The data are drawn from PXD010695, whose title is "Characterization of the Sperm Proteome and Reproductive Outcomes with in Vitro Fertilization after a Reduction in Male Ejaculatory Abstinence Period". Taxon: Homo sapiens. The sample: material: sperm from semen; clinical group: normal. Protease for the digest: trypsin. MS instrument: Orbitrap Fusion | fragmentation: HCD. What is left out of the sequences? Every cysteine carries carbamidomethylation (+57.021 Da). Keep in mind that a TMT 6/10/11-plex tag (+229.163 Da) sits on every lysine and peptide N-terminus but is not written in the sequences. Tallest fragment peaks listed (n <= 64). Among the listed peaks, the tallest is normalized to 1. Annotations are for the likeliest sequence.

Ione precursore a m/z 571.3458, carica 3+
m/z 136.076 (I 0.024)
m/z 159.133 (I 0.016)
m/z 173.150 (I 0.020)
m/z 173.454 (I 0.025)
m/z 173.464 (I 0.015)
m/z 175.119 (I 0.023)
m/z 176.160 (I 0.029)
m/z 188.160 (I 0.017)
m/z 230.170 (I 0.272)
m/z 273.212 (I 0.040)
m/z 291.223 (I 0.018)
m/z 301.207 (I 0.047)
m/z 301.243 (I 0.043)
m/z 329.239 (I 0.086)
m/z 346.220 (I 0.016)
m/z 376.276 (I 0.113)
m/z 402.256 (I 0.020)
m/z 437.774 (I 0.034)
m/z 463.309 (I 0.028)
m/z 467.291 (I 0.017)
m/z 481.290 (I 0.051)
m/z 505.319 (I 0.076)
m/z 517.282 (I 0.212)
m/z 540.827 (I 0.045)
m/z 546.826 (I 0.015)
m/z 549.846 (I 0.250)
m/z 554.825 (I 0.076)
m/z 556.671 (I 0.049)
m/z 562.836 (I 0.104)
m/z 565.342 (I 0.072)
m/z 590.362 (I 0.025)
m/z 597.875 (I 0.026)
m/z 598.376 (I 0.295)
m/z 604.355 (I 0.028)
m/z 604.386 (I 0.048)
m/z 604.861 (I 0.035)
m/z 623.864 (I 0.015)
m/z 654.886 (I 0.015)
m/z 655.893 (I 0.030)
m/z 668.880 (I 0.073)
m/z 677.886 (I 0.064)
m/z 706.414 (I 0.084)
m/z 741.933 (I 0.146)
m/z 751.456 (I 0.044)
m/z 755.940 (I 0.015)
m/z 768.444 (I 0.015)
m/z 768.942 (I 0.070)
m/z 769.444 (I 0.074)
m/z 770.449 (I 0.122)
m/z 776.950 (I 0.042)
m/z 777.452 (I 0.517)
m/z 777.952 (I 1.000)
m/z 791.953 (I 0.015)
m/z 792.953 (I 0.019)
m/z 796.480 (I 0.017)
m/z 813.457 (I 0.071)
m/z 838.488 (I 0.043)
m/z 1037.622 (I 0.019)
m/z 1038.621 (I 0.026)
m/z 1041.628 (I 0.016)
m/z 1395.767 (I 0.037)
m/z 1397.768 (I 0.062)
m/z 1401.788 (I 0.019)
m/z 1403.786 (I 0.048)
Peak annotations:
| m/z | ion |
|---|---|
| 376.276 | y1 |
| 505.319 | y2 |
| 604.386 | y3 |
| 751.456 | y4 |
| 838.488 | y5 |
| 598.376 | y6++ |
| 655.893 | y7++ |
| 706.414 | y8++ |
| 301.207 | b1 |
| 402.256 | b2 |
| 517.282 | b3 |
| 437.774 | b4++ |
| 481.290 | b5++ |
| 554.825 | b6++ |
| 604.355 | b7++ |
| 668.880 | b8++ |
| 273.212 | a1 |
| 565.342 | parent-H2O+++ |
| 230.170 | whole tag |
| 604.861 | b7++ isotope |
Ranked matches:
- ATDKSFVEK [firm]
Elemental formula: C69[13C]12H133N14[15N]3O22
Calculated monoisotopic mass: 1711.0125 Da
Matched intensity: 34%
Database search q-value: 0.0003
Stretches of unproven order: none